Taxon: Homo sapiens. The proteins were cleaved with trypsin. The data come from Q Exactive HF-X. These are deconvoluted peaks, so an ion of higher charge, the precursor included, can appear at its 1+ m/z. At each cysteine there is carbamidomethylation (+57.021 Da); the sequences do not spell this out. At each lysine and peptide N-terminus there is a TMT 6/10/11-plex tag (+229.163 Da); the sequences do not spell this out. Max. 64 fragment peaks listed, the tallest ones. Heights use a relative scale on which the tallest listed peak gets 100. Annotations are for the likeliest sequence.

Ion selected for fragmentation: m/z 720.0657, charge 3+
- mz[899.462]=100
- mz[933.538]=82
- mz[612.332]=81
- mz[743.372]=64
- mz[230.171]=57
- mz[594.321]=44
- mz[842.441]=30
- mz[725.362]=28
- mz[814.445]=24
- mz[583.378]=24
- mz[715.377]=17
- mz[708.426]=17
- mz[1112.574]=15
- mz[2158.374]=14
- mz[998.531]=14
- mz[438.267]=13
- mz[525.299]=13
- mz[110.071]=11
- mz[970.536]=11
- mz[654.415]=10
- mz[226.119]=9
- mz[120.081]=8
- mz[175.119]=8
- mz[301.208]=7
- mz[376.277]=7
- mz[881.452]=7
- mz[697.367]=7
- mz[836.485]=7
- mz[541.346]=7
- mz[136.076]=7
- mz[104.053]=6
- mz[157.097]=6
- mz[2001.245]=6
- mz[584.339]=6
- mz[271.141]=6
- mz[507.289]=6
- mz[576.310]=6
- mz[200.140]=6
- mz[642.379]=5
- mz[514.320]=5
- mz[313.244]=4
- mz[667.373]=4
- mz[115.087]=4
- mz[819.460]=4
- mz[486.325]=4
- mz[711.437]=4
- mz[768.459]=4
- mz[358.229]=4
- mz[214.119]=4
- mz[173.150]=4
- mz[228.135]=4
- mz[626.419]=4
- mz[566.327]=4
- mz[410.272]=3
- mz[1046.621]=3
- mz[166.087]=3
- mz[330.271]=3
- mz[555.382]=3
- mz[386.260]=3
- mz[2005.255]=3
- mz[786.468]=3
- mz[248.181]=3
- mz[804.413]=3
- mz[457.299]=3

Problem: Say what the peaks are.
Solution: y1 +F = 166.087; y5 = 708.426; y6 +Q = 836.485; y7 +P = 933.538; y8 +L = 1046.621; b1 +A = 301.208; b2 +H = 438.267; b3 +S = 525.299; b4 +S = 612.332; b5 +M = 743.372; b6 +V = 842.441; b7 +G = 899.462; b8 +V = 998.531; b9 +N = 1112.574; y6-NH3 = 819.460; b3-H2O = 507.289; b4-H2O = 594.321; b5-H2O = 725.362; b7-H2O = 881.452; a2 = 410.272; a4 = 584.339; a5 = 715.377; a6 = 814.445; a8 = 970.536; int. VG = 157.097; int. NL-CO = 200.140; int. VN = 214.119; int. PQ = 226.119; int. NL = 228.135; int. GVN = 271.141; int. QK = 486.325; int. PQK = 583.378; int. PQKA = 654.415; int. PQKAG = 711.437; int. PQKAGG = 768.459; M immonium = 104.053; H immonium = 110.071; F immonium = 120.081; whole tag = 230.171

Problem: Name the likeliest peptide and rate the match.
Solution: AHSSMVGVNLPQKAGGF, 0.99

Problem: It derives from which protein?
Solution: Phosphoglycerate kinase 1 (PGK1, P00558), residues 172 to 188.

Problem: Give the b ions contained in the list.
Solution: b1, b2, b3, b4, b5, b6, b7, b8 and b9.